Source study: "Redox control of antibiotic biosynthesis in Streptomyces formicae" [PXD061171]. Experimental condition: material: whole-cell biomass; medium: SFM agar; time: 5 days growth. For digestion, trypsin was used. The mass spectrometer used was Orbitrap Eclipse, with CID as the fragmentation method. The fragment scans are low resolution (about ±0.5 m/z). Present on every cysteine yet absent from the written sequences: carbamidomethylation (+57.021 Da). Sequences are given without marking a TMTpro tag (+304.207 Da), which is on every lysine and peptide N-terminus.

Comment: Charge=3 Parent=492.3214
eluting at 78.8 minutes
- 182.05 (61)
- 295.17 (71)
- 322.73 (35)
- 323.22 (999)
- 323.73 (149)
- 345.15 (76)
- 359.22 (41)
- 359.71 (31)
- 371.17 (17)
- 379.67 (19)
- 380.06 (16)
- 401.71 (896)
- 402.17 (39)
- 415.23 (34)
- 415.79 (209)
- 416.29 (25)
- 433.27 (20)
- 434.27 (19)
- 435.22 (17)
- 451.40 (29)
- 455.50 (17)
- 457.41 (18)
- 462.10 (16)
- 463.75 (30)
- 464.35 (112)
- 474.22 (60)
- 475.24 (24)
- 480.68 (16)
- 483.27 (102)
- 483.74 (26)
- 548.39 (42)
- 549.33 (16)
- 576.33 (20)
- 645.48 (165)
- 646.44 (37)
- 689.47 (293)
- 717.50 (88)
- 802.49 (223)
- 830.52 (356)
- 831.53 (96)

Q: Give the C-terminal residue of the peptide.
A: Lysine, K.

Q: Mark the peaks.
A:
- 323.22: y3(2+)
- 359.22: b4(2+)
- 415.23: y5(2+)
- 451.40: y1
- 464.35: b6(2+)
- 548.39: y2
- 549.33: y2+i
- 645.48: y3
- 689.47: a4
- 717.50: b4
- 830.52: b5
- 831.53: b5+i

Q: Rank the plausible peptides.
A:
#1 VELAIPPK (confidence 99%)